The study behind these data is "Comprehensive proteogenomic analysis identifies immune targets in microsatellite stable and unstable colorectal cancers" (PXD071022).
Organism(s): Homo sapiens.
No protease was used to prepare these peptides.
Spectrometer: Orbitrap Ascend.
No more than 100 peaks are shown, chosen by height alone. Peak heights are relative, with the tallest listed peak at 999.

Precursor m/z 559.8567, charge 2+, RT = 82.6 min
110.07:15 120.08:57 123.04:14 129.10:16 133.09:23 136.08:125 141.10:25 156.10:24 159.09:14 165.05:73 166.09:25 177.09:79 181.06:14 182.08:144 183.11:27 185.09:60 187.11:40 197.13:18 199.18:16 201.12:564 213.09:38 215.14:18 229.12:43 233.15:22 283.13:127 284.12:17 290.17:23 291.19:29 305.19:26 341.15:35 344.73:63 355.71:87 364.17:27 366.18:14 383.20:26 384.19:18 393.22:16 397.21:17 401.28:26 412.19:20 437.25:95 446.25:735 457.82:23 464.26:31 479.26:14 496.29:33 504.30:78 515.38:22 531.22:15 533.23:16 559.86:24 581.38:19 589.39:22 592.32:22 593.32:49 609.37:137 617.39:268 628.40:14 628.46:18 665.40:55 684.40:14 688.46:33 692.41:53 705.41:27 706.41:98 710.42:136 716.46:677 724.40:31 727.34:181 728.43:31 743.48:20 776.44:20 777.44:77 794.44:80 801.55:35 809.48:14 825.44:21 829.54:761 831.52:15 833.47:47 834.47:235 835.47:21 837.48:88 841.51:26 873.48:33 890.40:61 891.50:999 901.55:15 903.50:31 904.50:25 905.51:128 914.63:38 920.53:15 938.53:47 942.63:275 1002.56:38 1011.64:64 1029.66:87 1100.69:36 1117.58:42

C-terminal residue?
A, alanine.

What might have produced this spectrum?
{"RPLHLVLLSA": "99%"}

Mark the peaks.
110.07 → imm(H)
177.09 → y2
290.17 → y3
504.30 → b4
559.86 → p^2
589.39 → a5
617.39 → b5
688.46 → a6
716.46 → b6
801.55 → a7
829.54 → b7
914.63 → a8
942.63 → b8
1011.64 → b9-H2O
1029.66 → b9
Probably co-isolated: DPAGALQAAFR [z=2] - b2 213.09, b3 284.12, b4 341.15, y3 393.22, b5 412.19, y4 464.26, y5 592.32, y8 833.47, y9 904.50